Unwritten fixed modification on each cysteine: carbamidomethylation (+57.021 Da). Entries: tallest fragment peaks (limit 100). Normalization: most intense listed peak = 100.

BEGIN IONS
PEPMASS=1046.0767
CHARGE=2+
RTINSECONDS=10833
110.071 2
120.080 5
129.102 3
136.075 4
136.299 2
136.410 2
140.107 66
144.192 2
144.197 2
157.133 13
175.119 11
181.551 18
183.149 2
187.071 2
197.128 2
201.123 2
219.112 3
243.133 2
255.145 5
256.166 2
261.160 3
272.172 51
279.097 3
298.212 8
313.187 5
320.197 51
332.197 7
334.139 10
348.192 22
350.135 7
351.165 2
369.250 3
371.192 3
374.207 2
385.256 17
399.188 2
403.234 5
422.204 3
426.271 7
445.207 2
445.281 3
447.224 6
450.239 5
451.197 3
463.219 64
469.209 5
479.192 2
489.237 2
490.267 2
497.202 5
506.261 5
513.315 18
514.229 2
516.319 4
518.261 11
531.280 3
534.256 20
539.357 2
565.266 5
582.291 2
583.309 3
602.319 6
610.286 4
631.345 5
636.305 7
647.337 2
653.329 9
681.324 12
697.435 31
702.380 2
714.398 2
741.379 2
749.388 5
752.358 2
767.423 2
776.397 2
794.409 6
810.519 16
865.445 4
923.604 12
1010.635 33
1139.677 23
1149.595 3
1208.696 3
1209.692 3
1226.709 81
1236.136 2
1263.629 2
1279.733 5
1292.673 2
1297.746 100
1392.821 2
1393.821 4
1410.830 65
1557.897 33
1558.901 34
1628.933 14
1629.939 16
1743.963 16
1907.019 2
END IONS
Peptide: K[+56.0262]YDAFLASESLIK[+56.0262]QIPR
Chance of being right: 0.90
PTMs: propionylation on K1 and propionylation on K13; Formula: C97H155N23O28; Monoisotopic mass: 2090.1412 Da; From protein: Large ribosomal subunit protein uL1 (RPL10A, P62906); Species: Homo sapiens; Observed mass: 2090.139 Da; Residues whose order the peaks leave open: none
Annotated peaks:
y11+ 1297.75
y10+ 1226.71
y12+ 1410.83
b3+ 463.22
a2+ 320.20
y2+ 272.17
y13+ 13C 1558.90
y8+ 1010.64
y13+ 1557.90
y5+ 697.44
y9+ 1139.68
b2+ 348.19
b4+ 534.26
y4+ 513.32
y3+ 385.26
y6+ 810.52
y14+ 13C 1629.94
y15+ 1743.96
y14+ 1628.93
a1+ 157.13
y7+ 923.60
b5+ 681.32
y1+ 175.12
internal DAF 334.14
a5+ 653.33
internal IK[+56.0262] 298.21
internal YDA 350.14
internal IK[+56.0262]Q 426.27
internal AFL 332.20
b6+ 794.41
internal DAFL 447.22
immonium F 120.08
y11-H2O+ 1279.73
internal AFLA 403.23
internal YDAF 497.20
internal K[+56.0262]Q 313.19
y2-NH3+ 255.15
a4+ 506.26
b7+ 865.45
immonium Y 136.08
y12-H2O+ 13C 1393.82
internal YD 279.10
y10-NH3+ 1209.69
y10-H2O+ 1208.70
internal AF 219.11
internal FL 261.16
b3-H2O+ 445.21
y12-H2O+ 1392.82
y16+ 1907.02
b6-H2O+ 776.40
b11-H2O+ 1263.63
internal SL 201.12
internal LIK[+56.0262]Q 539.36
internal DA 187.07

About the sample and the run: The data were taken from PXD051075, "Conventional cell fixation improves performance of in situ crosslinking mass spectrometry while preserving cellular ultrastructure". The study's record names Escherichia coli and Homo sapiens. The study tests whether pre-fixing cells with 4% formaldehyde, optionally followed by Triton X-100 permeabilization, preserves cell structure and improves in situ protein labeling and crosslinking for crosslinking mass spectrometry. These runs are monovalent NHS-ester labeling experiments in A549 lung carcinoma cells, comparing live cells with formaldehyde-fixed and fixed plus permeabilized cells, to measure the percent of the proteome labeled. Sample conditions: strain: A549; material: cells; treatment: 4% formaldehyde fixation; dose: 1 mM labeling reagent; time: 30 min labeling; medium: Ham's F-12K with 10% FBS. The protease here was trypsin. The peptide ions were fragmented by HCD; the mass spectrometer was Orbitrap Eclipse.